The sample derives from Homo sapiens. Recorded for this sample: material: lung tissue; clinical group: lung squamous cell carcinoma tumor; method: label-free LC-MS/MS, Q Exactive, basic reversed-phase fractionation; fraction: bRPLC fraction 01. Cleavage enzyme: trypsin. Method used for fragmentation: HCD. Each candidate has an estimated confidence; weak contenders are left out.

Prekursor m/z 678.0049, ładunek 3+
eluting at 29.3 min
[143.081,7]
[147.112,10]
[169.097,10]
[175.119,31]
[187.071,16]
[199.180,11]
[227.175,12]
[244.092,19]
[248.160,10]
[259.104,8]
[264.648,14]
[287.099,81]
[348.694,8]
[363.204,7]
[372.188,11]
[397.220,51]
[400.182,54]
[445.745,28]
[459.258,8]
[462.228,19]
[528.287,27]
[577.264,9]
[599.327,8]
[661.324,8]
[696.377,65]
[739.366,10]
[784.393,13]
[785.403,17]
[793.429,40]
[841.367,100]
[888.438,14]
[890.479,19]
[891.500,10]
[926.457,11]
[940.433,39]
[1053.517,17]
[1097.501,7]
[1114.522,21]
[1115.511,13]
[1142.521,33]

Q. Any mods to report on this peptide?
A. Modified: yes (carbamylation on the N-terminus).

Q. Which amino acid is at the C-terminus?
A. It is arginine (R).

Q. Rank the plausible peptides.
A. [Carbamyl]-VNPFRPGDSEPPPAPGAQR
Estimated confidence: secure, 99%

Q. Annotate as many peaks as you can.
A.
| m/z | ion |
|---|---|
| 175.119 | y1+ |
| 528.287 | y5+ |
| 264.648 | y5++ |
| 599.327 | y6+ |
| 696.377 | y7+ |
| 348.694 | y7++ |
| 793.429 | y8+ |
| 397.220 | y8++ |
| 890.479 | y9+ |
| 445.745 | y9++ |
| 888.438 | y17++ |
| 143.081 | b1+ |
| 926.457 | b8+ |
| 1142.521 | b10+ |
| 1114.522 | a10+ |
| 363.204 | PPPA internal |